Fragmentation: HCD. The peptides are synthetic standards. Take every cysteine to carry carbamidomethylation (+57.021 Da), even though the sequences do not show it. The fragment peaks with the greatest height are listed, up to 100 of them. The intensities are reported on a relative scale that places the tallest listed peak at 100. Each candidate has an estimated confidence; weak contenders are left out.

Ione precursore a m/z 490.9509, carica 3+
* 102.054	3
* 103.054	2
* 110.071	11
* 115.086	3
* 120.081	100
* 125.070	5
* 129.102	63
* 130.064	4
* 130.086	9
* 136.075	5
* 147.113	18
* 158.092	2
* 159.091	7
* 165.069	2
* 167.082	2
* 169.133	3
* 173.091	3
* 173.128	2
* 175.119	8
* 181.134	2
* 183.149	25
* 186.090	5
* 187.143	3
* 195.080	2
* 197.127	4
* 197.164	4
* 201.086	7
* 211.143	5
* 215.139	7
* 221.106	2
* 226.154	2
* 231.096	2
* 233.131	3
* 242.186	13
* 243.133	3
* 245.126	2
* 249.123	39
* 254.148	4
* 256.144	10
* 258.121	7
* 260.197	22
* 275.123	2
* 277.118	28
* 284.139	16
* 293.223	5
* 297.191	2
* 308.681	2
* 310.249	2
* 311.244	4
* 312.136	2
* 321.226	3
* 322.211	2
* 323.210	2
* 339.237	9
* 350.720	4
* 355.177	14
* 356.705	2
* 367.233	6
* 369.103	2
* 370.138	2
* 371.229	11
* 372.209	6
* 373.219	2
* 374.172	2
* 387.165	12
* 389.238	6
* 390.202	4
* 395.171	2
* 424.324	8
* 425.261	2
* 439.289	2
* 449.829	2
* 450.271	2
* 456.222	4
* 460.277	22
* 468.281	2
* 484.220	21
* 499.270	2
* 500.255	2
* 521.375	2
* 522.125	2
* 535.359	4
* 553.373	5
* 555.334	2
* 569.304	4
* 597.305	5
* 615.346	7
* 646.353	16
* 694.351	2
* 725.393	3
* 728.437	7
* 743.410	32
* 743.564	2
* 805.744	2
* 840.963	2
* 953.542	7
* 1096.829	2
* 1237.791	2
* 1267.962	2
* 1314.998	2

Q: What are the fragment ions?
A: 147.113 [y(1)], 260.197 [y(2)], 389.238 [y(3)], 460.277 [y(4)], 646.353 [y(5)], 743.410 [y(6)], 372.209 [y(6)²⁺], 953.542 [y(8)], 277.118 [b(2)], 390.202 [b(3)], 615.346 [b(5)], 728.437 [b(6)], 129.102 [y(1)-H2O], 130.086 [y(1)-NH3], 242.186 [y(2)-H2O], 371.229 [y(3)-H2O], 725.393 [y(6)-H2O], 249.123 [a(2)], 173.091 [internal-AE-CO], 183.149 [internal-PI-CO], 201.086 [internal-AE], 211.143 [internal-PI], 215.139 [internal-EL-CO], 226.154 [internal-KP], 243.133 [internal-EL], 256.144 [internal-PW-CO], 258.121 [internal-WA], 284.139 [internal-PW], 339.237 [internal-LKP], 355.177 [internal-PWA], 387.165 [internal-WAE], 468.281 [internal-ELKP], 484.220 [internal-PWAE], 597.305 [internal-PWAEL], 694.351 [internal-PIPWAE], 102.054 [imm. E], 120.081 [imm. F], 159.091 [imm. W]

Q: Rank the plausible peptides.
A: FELKPIPWAELK
Confidence: near certain, 99%
Other candidates: none

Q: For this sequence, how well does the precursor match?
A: The error is +1.8 ppm, given a calculated m/z of 490.9500.

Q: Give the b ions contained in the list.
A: b2, b3, b5 and b6.